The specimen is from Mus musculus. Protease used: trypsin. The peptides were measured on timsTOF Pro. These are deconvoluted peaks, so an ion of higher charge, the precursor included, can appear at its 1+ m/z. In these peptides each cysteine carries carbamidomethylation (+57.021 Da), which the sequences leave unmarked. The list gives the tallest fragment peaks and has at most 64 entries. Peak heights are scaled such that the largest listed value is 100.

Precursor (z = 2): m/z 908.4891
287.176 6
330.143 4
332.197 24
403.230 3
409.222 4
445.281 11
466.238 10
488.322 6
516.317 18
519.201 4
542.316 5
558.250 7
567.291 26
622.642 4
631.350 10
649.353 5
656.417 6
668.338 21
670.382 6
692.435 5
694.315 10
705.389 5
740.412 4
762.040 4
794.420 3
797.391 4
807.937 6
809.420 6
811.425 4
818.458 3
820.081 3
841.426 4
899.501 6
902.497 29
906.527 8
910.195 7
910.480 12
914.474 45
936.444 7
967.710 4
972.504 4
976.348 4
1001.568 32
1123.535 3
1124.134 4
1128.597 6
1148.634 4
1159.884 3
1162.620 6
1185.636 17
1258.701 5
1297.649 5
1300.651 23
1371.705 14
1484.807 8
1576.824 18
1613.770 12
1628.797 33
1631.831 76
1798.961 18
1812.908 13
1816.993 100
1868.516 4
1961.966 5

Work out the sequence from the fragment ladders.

Precursor (2+) at m/z 908.4891: neutral mass 1814.964 Da.

y series, reading in from the C-terminus, initial value water plus a proton (19.018):
y? 409.222: +390.204 = a gap that this step does not resolve
y? 466.238: +57.016 = G
y? 567.291: +101.053 = T
y? 668.338: +101.047 = T
y? 914.474: +246.136 = a gap that fits F + V (order open)
y? 1128.597: +214.123 = a gap that fits L/I + T (order open)
y? 1185.636: +57.039 = G
y? 1300.651: +115.015 = D
y? 1371.705: +71.054 = A
Remainder from the last y ion to MH+: 444.27 = a gap that this step does not resolve

With a proton (1.007) as the starting point, the b ladder from the N-terminus reads:
b? 332.197: +331.190 = a gap that this step does not resolve
b? 445.281: +113.084 = L/I
b? 516.317: +71.036 = A
b? 631.350: +115.033 = D
b? 902.497: +271.147 = a gap that fits D + R (order open)
b? 1001.568: +99.071 = V
b? 1148.634: +147.066 = F

Putting the steps together: <331.190>LADG<214.123>VFTTG<390.204>. This is not a full sequence. Read L as L or I.

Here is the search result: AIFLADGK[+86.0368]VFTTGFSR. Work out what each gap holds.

331.190 Da is AIF, whose residues add up to 331.190.
214.123 Da is K[+86.0368], whose residues add up to 214.132.
390.204 Da is FSR, whose residues add up to 390.202.
Whole peptide: calculated 1814.957 Da, measured 1814.964.

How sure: fairly confident, 90%
Peak labels: 409.22 (y3); 466.24 (y4); 567.29 (y5); 668.34 (y6); 914.47 (y8); 1128.60 (y9); 1185.64 (y10); 1300.65 (y11); 1371.71 (y12); 1631.83 (y14); 332.20 (b3); 445.28 (b4); 516.32 (b5); 631.35 (b6); 902.50 (b8); 1001.57 (b9); 1148.63 (b10); 797.39 (y7-H2O); 488.32 (a5)